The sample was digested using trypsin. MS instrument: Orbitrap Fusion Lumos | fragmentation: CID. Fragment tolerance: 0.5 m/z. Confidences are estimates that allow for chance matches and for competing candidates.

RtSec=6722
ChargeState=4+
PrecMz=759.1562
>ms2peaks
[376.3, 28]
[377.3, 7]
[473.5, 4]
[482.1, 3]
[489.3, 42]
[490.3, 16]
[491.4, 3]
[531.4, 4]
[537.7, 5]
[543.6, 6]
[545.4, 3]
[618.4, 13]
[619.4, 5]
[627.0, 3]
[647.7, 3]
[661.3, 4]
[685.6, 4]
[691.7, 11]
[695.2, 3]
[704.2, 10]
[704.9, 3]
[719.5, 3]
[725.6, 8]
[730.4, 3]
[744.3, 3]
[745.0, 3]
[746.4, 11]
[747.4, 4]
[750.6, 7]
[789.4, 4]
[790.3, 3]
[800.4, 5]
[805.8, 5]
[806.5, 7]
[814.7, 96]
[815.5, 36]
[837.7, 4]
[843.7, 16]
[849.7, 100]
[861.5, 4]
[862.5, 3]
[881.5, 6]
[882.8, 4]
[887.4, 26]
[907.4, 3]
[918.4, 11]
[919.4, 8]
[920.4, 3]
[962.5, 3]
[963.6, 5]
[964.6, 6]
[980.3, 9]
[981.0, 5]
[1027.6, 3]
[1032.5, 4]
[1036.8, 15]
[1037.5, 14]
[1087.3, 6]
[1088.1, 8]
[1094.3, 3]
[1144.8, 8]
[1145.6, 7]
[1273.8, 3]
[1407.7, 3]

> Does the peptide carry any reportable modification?
Yes: a TMT 6/10/11-plex tag on the N-terminus, a TMT 6/10/11-plex tag on K12 and a TMT 6/10/11-plex tag on K22.

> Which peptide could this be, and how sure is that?
- (tmt)-GTGNTSTDGSYK(tmt)PSFLTDQELK(tmt)	0.99

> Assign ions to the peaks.
814.7 b12^2+, 489.3 y2, 376.3 y1, 490.3 y2 M+1, 1036.8 b16^2+, 618.4 y3, 746.4 y4, 704.2 y10^2+, 980.3 b15^2+, 377.3 y1 M+1, 619.4 y3 M+1, 963.6 b8, 861.5 y5, 730.4 b6-17, 962.5 y6

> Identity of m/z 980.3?
For m/z 980.3, the assignment is b15^2+: the first 15 residues (GTGNTSTDGSYKPSF), charge 2+.

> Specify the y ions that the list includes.
y1, y2, y3, y4, y5, y6 and y10.